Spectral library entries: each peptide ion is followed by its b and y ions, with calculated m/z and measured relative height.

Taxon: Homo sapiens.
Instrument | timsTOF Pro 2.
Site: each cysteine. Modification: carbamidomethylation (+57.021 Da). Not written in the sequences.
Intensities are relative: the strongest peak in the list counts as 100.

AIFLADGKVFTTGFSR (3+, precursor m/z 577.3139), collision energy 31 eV
1) 262.151:29 = y2
2) 332.197:37 = b3
3) 409.219:23 = y3
4) 466.241:41 = y4
5) 516.318:25 = b5
6) 550.298:34 = y10^2
7) 567.289:39 = y5
8) 607.812:33 = y11^2
9) 643.330:77 = y12^2
10) 668.336:100 = y6
11) 699.872:49 = y13^2
12) 773.407:75 = y14^2
13) 815.405:92 = y7
14) 816.461:7 = b8
15) 914.473:18 = y8
16) 915.530:10 = b9
17) 1042.568:29 = y9
18) 1062.598:22 = b10
19) 1099.589:18 = y10
20) 1214.616:13 = y11
21) 1285.654:38 = y12

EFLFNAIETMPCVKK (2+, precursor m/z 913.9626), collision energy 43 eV
1) 277.118:62 = b2
2) 390.202:9 = b3
3) 537.271:48 = b4
4) 631.360:77 = y5
5) 651.314:100 = b5
6) 722.351:61 = b6
7) 762.400:11 = y6
8) 835.435:23 = b7
9) 863.448:72 = y7
10) 964.477:23 = b8
11) 992.490:62 = y8
12) 1105.574:9 = y9
13) 1176.612:57 = y10
14) 1290.654:55 = y11
15) 1437.723:9 = y12

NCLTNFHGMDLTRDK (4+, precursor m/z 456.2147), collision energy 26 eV
1) 374.203:44 = y6^2
2) 468.234:100 = y8^2
3) 519.289:28 = y4
4) 536.764:73 = y9^2
5) 610.298:83 = y10^2
6) 667.320:97 = y11^2
7) 747.400:54 = y6
8) 878.440:44 = y7
9) 935.461:10 = y8
10) 1072.520:91 = y9

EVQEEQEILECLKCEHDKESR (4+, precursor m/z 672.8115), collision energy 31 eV
1) 386.191:75 = y6^2
2) 486.219:9 = b4
3) 519.289:39 = y4
4) 530.727:73 = y8^2
5) 594.775:99 = y9^2
6) 634.315:68 = y5
7) 731.332:54 = y11^2
8) 771.374:63 = y6
9) 795.854:100 = y12^2
10) 852.396:40 = y13^2
11) 872.363:33 = b7
12) 900.417:71 = y7
13) 908.938:74 = y14^2
14) 973.459:69 = y15^2
15) 1037.488:74 = y16^2
16) 1060.448:73 = y8
17) 1098.531:43 = b9
18) 1102.010:64 = y17^2
19) 1188.543:53 = y9

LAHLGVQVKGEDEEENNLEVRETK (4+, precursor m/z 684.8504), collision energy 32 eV
1) 322.187:36 = b3
2) 435.271:28 = b4
3) 492.293:24 = b5
4) 494.775:77 = y8^2
5) 533.304:36 = y4
6) 591.361:14 = b6
7) 616.318:29 = y10^2
8) 624.341:35 = b12^2
9) 632.373:21 = y5
10) 680.839:100 = y11^2
11) 719.420:26 = b7
12) 761.415:39 = y6
13) 802.874:21 = y13^2
14) 818.488:19 = b8
15) 874.499:34 = y7
16) 874.926:26 = b16^2
17) 895.906:60 = y15^2
18) 959.953:47 = y16^2
19) 988.542:41 = y8
20) 1073.517:25 = y18^2
21) 1102.585:22 = y9
22) 1132.647:11 = b11

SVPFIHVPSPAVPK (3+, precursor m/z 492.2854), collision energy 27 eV
1) 244.166:27 = y2
2) 343.234:24 = y3
3) 348.208:74 = y7^2
4) 466.272:22 = y9^2
5) 511.324:47 = y5
6) 522.814:23 = y10^2
7) 596.348:54 = y11^2
8) 598.356:35 = y6
9) 644.874:32 = y12^2
10) 695.409:100 = y7
11) 780.440:14 = b7
12) 794.477:36 = y8
13) 931.536:3 = y9
14) 1044.620:25 = y10
15) 1191.688:13 = y11

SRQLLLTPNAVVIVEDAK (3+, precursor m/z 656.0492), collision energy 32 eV
1) 333.177:52 = y3
2) 462.219:35 = y4
3) 485.283:37 = b4
4) 547.819:53 = b10^2
5) 561.288:40 = y5
6) 577.824:53 = y11^2
7) 598.367:35 = b5
8) 628.348:35 = y12^2
9) 674.372:41 = y6
10) 711.451:53 = b6
11) 773.440:100 = y7
12) 812.499:87 = b7
13) 872.509:38 = y8
14) 943.546:43 = y9
15) 1094.632:53 = b10
16) 1154.642:43 = y11
17) 1193.700:18 = b11

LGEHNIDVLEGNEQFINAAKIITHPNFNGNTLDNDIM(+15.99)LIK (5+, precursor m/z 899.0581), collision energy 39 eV
1) 260.197:42 = y2
2) 373.281:59 = y3
3) 390.188:63 = b7^2
4) 437.214:73 = b4
5) 439.722:59 = b8^2
6) 496.264:41 = b9^2
7) 551.257:42 = b5
8) 560.785:72 = b10^2
9) 589.296:7 = b11^2
10) 664.341:74 = b6
11) 710.839:100 = b13^2
12) 779.368:91 = b7
13) 848.402:59 = b15^2
14) 862.470:41 = y7
15) 878.437:68 = b8
16) 904.944:38 = b16^2
17) 977.497:61 = y8
18) 991.521:53 = b9
19) 1120.563:8 = b10
20) 1177.585:14 = b11
21) 1291.628:98 = b12

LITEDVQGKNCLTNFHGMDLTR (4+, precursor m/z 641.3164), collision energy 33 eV
1) 389.251:15 = y3
2) 415.203:25 = y7^2
3) 504.278:39 = y4
4) 572.293:33 = b5
5) 635.318:98 = y5
6) 692.340:100 = y6
7) 732.840:26 = y12^2
8) 789.861:36 = y13^2
9) 829.398:61 = y7
10) 853.909:33 = y14^2
11) 856.441:15 = b8
12) 882.419:62 = y15^2
13) 946.449:35 = y16^2
14) 976.467:20 = y8
15) 995.983:10 = y17^2
16) 1053.496:32 = y18^2
17) 1090.510:25 = y9
18) 1098.579:6 = b10
19) 1191.557:10 = y10
20) 1304.642:20 = y11
21) 1464.672:6 = y12

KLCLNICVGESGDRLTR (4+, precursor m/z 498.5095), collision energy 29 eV
1) 242.186:16 = b2
2) 273.180:26 = y4^2
3) 276.167:22 = y2
4) 389.251:24 = y3
5) 402.217:29 = b3
6) 402.720:27 = y7^2
7) 467.241:20 = y8^2
8) 495.752:37 = y9^2
9) 515.301:25 = b4
10) 545.286:100 = y10^2
11) 545.352:28 = y4
12) 625.301:28 = y11^2
13) 629.344:14 = b5
14) 681.843:31 = y12^2
15) 717.400:15 = y6
16) 742.428:12 = b6
17) 804.432:25 = y7
18) 875.422:17 = y15^2
19) 902.459:7 = b7
20) 990.496:8 = y9

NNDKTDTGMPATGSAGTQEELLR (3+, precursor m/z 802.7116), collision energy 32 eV
1) 288.203:17 = y2
2) 444.743:25 = y7^2
3) 473.254:36 = y8^2
4) 489.203:39 = b9^2
5) 508.772:51 = y9^2
6) 530.330:47 = y4
7) 537.730:34 = b10^2
8) 552.288:33 = y10^2
9) 573.248:41 = b11^2
10) 573.263:33 = b5
11) 580.799:25 = y11^2
12) 623.772:53 = b12^2
13) 631.323:73 = y12^2
14) 652.283:36 = b13^2
15) 659.372:56 = y5
16) 688.290:30 = b6
17) 695.799:35 = b14^2
18) 715.368:90 = y14^2
19) 731.317:47 = b15^2
20) 759.828:50 = b16^2
21) 780.888:36 = y15^2
22) 787.431:36 = y6
23) 789.337:40 = b7
24) 809.399:34 = y16^2
25) 810.352:17 = b17^2
26) 846.359:49 = b8
27) 874.381:39 = b18^2
28) 888.479:43 = y7
29) 938.903:38 = b19^2
30) 945.500:100 = y8
31) 967.960:16 = y19^2
32) 977.399:60 = b9
33) 1003.424:24 = b20^2
34) 1016.537:41 = y9
35) 1074.452:47 = b10
36) 1089.521:22 = y21^2
37) 1103.569:50 = y10
38) 1116.508:39 = b22^2
39) 1145.489:28 = b11
40) 1146.542:21 = y22^2
41) 1160.591:33 = y11
42) 1246.537:18 = b12
43) 1261.638:29 = y12
44) 1303.558:16 = b13
45) 1332.675:32 = y13
46) 1429.728:23 = y14
47) 1461.627:20 = b15

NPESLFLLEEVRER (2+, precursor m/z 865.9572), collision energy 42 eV
1) 304.162:60 = y2
2) 341.146:91 = b3
3) 428.178:100 = b4
4) 541.262:32 = b5
5) 559.331:59 = y4
6) 688.330:67 = b6
7) 688.374:90 = y5
8) 801.414:45 = b7
9) 817.416:36 = y6
10) 914.498:33 = b8
11) 930.500:26 = y7
12) 1043.541:19 = b9
13) 1043.584:37 = y8
14) 1190.653:17 = y9
15) 1303.737:8 = y10
16) 1427.753:42 = b12
17) 1519.812:17 = y12

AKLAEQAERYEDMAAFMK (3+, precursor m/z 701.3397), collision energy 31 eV
1) 278.153:96 = y2
2) 313.223:47 = b3
3) 425.222:28 = y3
4) 496.259:39 = y4
5) 641.362:48 = b6
6) 695.810:95 = y11^2
7) 698.336:62 = y6
8) 712.399:74 = b7
9) 795.358:100 = y13^2
10) 803.880:21 = b14^2
11) 839.399:16 = b15^2
12) 841.441:34 = b8
13) 859.879:55 = y14^2
14) 895.398:82 = y15^2
15) 942.406:37 = y8
16) 951.940:66 = y16^2
17) 978.453:66 = b17^2
18) 1261.570:38 = y10
19) 1404.675:66 = b12